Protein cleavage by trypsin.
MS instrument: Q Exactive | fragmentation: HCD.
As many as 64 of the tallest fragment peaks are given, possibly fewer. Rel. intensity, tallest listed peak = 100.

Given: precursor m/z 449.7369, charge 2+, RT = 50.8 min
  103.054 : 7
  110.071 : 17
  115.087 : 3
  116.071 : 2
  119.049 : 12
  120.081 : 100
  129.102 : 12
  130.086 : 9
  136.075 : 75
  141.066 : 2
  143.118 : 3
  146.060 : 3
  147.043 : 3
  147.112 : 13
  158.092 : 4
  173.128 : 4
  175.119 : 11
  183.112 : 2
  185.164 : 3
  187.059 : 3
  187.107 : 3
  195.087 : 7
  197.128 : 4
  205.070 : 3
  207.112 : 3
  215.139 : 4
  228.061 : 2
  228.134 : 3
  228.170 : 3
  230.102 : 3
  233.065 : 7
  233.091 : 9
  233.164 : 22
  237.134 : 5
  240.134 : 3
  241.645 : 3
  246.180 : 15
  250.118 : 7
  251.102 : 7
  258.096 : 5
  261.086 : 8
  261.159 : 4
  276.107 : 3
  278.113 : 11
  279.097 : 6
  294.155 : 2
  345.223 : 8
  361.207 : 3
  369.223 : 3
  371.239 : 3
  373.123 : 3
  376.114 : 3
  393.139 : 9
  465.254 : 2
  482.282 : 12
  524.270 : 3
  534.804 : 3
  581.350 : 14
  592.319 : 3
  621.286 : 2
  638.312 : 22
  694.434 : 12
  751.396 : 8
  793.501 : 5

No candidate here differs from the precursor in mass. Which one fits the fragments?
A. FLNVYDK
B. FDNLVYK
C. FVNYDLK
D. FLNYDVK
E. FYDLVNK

FLNYDVK, listed as D. In terms of matched b and y ions, the counts are 5 for A, 2 for B, 2 for C, 7 for D and 4 for E.

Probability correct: 99%
Matched peaks: 147.11 is y1; 246.18 is y2; 361.21 is y3; 524.27 is y4; 638.31 is y5; 751.40 is y6; 261.16 is b2; 129.10 is y1-H2O; 130.09 is y1-NH3; 228.17 is y2-H2O; 621.29 is y5-NH3; 233.16 is a2; 228.13 is internal-LN; 250.12 is internal-NY-CO; 251.10 is internal-YD-CO; 278.11 is internal-NY; 279.10 is internal-YD; 393.14 is internal-NYD; 120.08 is immonium F; 136.08 is immonium Y